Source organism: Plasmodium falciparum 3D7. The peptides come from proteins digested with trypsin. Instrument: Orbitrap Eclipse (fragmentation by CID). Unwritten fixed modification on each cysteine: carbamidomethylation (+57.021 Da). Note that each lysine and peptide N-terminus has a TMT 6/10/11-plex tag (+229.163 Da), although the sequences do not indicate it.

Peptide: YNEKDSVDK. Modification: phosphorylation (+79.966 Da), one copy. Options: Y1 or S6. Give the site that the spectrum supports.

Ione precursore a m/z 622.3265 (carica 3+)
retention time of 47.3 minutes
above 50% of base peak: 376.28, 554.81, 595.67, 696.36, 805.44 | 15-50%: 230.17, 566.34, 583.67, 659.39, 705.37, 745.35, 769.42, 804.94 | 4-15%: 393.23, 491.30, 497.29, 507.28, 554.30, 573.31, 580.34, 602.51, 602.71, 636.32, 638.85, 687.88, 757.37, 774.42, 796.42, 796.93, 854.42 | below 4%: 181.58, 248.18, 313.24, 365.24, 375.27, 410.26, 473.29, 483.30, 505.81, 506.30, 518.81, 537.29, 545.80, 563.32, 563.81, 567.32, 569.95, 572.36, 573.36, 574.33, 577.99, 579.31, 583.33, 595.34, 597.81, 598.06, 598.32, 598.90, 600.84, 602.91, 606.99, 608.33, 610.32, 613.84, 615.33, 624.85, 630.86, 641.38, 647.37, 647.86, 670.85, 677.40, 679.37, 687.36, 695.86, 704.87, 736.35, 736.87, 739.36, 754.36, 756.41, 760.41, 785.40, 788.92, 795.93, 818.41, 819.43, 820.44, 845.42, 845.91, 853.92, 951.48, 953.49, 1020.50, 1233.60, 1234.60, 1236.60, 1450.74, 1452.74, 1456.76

The answer is S6, corresponding to YNEKDS[Phospho]VDK. A modification at S6 accounts for b5^2+ at 554.81, b3 at 636.32 and y4 at 757.37, whereas one at Y1 does not.

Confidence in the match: 99%
What each peak is: 376.28 = y1, 491.30 = y2, 757.37 = y4, 615.33 = y6^2+, 736.87 = y8^2+, 393.23 = b1, 507.28 = b2, 636.32 = b3, 497.29 = b4^2+, 554.81 = b5^2+, 745.35 = b8^2+, 473.29 = y2-H2O, 572.36 = y3-H2O, 659.39 = y4-H3PO4, 739.36 = y4-H2O, 774.42 = y5-H3PO4, 566.34 = y6-H3PO4^2+, 630.86 = y7-H3PO4^2+, 670.85 = y7-H2O^2+, 687.88 = y8-H3PO4^2+, 545.80 = b5-H2O^2+, 638.85 = b7-H3PO4^2+, 696.36 = b8-H3PO4^2+, 736.35 = b8-H2O^2+, 365.24 = a1, 608.33 = a3, 230.17 = intact tag